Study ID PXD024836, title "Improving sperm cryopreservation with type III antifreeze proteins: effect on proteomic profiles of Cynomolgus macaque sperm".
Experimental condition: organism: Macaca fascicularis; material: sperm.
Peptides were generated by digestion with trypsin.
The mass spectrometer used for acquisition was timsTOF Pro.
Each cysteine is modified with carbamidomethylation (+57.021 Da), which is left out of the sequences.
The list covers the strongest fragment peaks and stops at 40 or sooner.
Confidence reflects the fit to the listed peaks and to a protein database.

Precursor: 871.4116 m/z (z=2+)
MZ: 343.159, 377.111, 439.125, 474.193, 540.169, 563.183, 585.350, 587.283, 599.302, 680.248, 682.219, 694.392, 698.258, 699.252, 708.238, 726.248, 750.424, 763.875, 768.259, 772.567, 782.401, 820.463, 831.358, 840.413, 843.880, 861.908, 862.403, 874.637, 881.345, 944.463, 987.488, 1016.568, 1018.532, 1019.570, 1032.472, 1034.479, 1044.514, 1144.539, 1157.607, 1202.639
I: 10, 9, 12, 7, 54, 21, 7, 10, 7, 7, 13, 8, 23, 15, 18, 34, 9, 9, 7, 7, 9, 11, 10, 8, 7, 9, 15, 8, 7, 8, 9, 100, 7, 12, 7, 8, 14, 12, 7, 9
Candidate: YCN[Deamidated]TWPVAISMLASK (toss-up)
Neutral mass: 1740.809 Da
Marked peaks:
  820.463 y8
  1016.568 y10
  1202.639 y11
  439.125 b3
  540.169 b4
  726.248 b5
  708.238 b5-H2O
  862.403 parent-H2O^2
  377.111 int. CN[Deamidated]T
  563.183 int. CN[Deamidated]TW